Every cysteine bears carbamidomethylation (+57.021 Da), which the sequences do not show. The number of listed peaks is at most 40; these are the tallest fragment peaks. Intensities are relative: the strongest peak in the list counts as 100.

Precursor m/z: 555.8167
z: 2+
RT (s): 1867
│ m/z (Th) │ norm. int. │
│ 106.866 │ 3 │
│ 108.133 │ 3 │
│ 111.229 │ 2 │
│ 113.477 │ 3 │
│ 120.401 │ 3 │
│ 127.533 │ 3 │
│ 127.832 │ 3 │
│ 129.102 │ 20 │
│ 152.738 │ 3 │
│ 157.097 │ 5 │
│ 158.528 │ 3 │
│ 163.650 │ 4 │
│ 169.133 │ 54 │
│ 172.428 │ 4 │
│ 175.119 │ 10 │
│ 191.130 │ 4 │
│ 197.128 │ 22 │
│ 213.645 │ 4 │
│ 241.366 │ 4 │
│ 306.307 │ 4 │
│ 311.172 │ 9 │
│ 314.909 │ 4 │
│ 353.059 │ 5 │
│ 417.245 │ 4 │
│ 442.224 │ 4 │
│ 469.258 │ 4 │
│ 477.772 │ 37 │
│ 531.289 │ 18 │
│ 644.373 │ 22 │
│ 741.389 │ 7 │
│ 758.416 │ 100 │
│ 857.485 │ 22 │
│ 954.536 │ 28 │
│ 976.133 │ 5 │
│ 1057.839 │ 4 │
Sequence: GVPVNINIER 0.99
Modified residues: none | Elemental formula: C48H83N15O15 | Calculated monoisotopic mass: 1109.6193 Da | Precursor error: -0.4 ppm | Matched intensity: 84% | Bonds covered: 7 of 9 | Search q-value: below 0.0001 | Protein's organism: Flavobacterium johnsoniae | Stretches of unproven order: G1-V2, I8-E9
Ions assigned: y6 = 758.42; VP-CO internal = 169.13; y8(2+) = 477.77; y8 = 954.54; y7 = 857.49; VP internal = 197.13; y5 = 644.37; a2 = 129.10; y4 = 531.29; y1 = 175.12; PVN internal = 311.17; y6-NH3 = 741.39; b2 = 157.10; y3 = 417.25; y8-NH3(2+) = 469.26

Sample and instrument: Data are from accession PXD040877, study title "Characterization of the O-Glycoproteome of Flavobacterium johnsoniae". Origin (species): Flavobacterium johnsoniae UW101. Conditions of this sample: strain: UW101; extract: SDS-PAGE gel bands, trypsin digest. Proteins were digested with trypsin. Instrument of acquisition: Orbitrap Fusion Lumos.